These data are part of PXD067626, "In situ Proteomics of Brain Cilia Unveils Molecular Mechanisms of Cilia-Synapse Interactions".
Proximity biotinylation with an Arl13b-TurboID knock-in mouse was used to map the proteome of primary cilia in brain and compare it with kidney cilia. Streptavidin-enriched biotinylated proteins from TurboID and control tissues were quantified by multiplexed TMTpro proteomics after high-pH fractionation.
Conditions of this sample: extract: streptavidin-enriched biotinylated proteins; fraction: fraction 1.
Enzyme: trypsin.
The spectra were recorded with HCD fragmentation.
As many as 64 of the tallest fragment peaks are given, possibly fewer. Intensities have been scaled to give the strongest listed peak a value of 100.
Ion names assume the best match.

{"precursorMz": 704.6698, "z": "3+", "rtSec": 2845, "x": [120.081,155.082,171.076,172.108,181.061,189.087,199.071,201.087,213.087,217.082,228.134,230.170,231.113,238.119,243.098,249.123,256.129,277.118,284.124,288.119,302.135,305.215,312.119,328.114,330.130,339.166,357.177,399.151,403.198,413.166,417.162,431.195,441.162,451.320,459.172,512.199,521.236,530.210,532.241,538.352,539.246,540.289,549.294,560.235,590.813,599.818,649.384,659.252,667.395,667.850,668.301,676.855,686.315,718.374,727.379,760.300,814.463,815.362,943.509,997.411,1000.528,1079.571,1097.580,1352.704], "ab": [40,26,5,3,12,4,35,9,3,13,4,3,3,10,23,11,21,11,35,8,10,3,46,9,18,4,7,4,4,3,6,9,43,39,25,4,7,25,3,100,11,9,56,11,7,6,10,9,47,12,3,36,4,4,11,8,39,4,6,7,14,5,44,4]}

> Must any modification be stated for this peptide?
Yes, the peptide is modified: acetylation on the N-terminus and a TMTpro tag on K17.

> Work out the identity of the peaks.
538.352 y(2)+, 549.294 y(7)++, 667.395 y(3)+, 312.119 b(3)-H2O+, 1097.580 y(7)+, 441.162 b(4)-H2O+, 120.081 imm F, 814.463 y(4)+, 451.320 y(1)+, 676.855 y(10)++, 199.071 ES-H2O internal, 284.124 PGE internal, 155.082 PG internal, 459.172 b(4)+, 530.210 b(5)+, 243.098 b(2)+, 256.129 TPG internal, 330.130 b(3)+, 1000.528 y(6)+, 217.082 ES internal, 667.850 y(10)-H2O++, 277.118 EF internal, 249.123 EF-CO internal, 539.246 PGTPGE internal, 560.235 PGEFE internal, 727.379 y(11)++, 302.135 a(3)+, 649.384 y(3)-H2O+, 238.119 TPG-H2O internal, 201.087 EA internal, 540.289 y(7)-H2O++, 659.252 b(6)+, 431.195 PGEF internal, 760.300 b(7)+, 288.119 SEA internal, 590.813 y(8)-H2O++, 997.411 b(10)-H2O+, 357.177 TPGT internal, 943.509 y(5)+, 599.818 y(8)++, 417.162 ESEA internal, 1079.571 y(7)-H2O+, 512.199 b(5)-H2O+, 718.374 y(11)-H2O++, 189.087 ES-CO internal, 1352.704 y(10)+, 305.215 cleaved tag

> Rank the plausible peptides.
1. [Acetyl]-AESEAETPGTPGEFESK[TMTpro] 0.99

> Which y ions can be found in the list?
y1, y2, y3, y4, y5, y6, y7, y8, y10 and y11.

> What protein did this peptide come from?
Sulfotransferase 4A1 (Sult4a1, P63046), residues 2 to 18.